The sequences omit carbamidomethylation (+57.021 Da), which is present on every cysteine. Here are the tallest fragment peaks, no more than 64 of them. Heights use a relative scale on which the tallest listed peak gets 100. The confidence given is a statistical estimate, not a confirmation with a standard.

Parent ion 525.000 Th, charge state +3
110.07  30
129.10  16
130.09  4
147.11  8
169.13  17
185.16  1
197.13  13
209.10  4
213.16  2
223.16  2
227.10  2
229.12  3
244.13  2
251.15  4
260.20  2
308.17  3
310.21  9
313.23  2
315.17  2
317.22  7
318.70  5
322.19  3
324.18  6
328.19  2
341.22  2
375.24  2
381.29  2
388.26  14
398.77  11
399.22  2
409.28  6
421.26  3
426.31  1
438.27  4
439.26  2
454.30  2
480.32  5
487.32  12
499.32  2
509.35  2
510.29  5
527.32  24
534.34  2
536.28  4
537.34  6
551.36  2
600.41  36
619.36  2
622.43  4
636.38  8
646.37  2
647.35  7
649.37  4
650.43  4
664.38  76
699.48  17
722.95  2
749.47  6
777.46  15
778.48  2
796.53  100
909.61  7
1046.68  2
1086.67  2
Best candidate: KDLVAHLPVLVAGLK
Reliability: 0.99
Modifications: none | Formula: C74H129N19O18 | Theoretical neutral mass: 1571.9763 Da | Neutral mass: 1571.978 Da
Fragment ions:
ion	m/z
y8	796.53
b6	664.38
y6	600.41
b5	527.32
int. PV-CO	169.13
y7	699.48
y1-H2O	129.10
b7	777.46
y4	388.26
int. PV	197.13
y5	487.32
y8 2+	398.77
int. LPV	310.21
a6	636.38
y1	147.11
y9	909.61
y3	317.22
b6-NH3	647.35
int. PVLV	409.28
int. PVLVAG	537.34
a7	749.47
b6-NH3 2+	324.18
int. PVLVA	480.32
b5-NH3	510.29
int. AH	209.10
b4-H2O	438.27
y1-NH3	130.09
int. HL	251.15
int. AHL	322.19
int. LVAH	421.26
int. VAH	308.17
int. DL	229.12
int. HL-CO	223.16
a5	499.32
int. LVAG	341.22
b6-H2O	646.37
int. DLV	328.19
b2	244.13
b2-NH3	227.10
y2	260.20
b10	1086.67
int. LV	213.16
y10	1046.68
b4-NH3	439.26
y14 2+	722.95
int. DLVA	399.22
int. LV-CO	185.16

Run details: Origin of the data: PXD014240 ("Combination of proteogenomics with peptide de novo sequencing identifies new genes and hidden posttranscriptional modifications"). Species sampled: Sordaria macrospora. Sample conditions: strain: R19027 (wild type); genotype: wild type; genome: PRJNA391581; material: mycelium; time: 7 days; medium: BMM liquid medium; method: trypsin digestion, pH 8. The digestion used trypsin.